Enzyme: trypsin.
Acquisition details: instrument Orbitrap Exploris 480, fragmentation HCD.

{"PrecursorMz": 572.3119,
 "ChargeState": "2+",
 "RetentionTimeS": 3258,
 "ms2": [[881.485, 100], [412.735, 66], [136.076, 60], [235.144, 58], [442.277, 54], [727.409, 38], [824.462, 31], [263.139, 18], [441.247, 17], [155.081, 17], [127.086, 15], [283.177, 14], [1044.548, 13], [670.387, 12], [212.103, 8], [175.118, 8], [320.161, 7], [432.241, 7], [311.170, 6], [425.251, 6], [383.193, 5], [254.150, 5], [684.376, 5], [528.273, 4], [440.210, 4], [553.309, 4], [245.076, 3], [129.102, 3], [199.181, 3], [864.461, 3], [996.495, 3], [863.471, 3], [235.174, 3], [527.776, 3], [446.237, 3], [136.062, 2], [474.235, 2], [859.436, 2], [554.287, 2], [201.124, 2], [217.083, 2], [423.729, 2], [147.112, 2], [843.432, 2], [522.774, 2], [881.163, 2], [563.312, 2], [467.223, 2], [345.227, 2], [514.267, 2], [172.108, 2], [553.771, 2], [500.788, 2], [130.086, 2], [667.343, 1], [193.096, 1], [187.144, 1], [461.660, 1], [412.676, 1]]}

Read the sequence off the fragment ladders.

The uncharged mass of the precursor at m/z 572.3119 (2+) is 1142.609 Da.

For the y series, read from the C-terminus and start from water plus a proton (19.018):
y1 175.118: +156.100 = R
y3 345.227: +170.109 = perhaps A + V, or G + L/I (order unknown)
y4 442.277: +97.050 = P
y6 670.387: +228.110 = perhaps D + L/I, or E + V, or M + P (order unknown)
y7 727.409: +57.022 = G
y8 824.462: +97.053 = P
y9 881.485: +57.023 = G
y10 1044.548: +163.063 = Y
Spacing between the final y ion and MH+: 99.07 = V

b-ion ladder, read starting at the N-terminus, from a single proton (1.007):
b2 263.139: +262.132 = perhaps V + Y (order unknown)
b3 320.161: +57.022 = G
b5 474.235: +154.074 = perhaps G + P (order unknown)

Sequence with mass gaps: VYGPG<gap 228.110>P<gap 170.109>R.

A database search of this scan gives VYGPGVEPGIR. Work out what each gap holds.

The gap of 228.110 is VE, calculated 228.111.
The gap of 170.109 is GI, calculated 170.106.
Whole peptide: calculated 1142.608 Da, measured 1142.609.

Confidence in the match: 0.99
Assigned peaks: 127.086 [int(GP-28)] | 136.076 [Imm-Y] | 155.081 [int(GP)] | 175.118 [y1] | 212.103 [int(GPG)] | 235.144 [a2] | 254.150 [int(PGV)] | 263.139 [b2] | 311.170 [int(GPGV)] | 320.161 [b3] | 345.227 [y3] | 383.193 [int(PGVE)] | 412.735 [y8(2+)] | 425.251 [y4-17] | 432.241 [y9-18(2+)] | 441.247 [y9(2+)] | 442.277 [y4] | 446.237 [a5] | 474.235 [b5] | 514.267 [y10-17(2+)] | 522.774 [y10(2+)] | 553.309 [y5-18] | 563.312 [precursor-18(2+)] | 670.387 [y6] | 727.409 [y7] | 824.462 [y8] | 863.471 [y9-18] | 864.461 [y9-17] | 881.485 [y9] | 1044.548 [y10]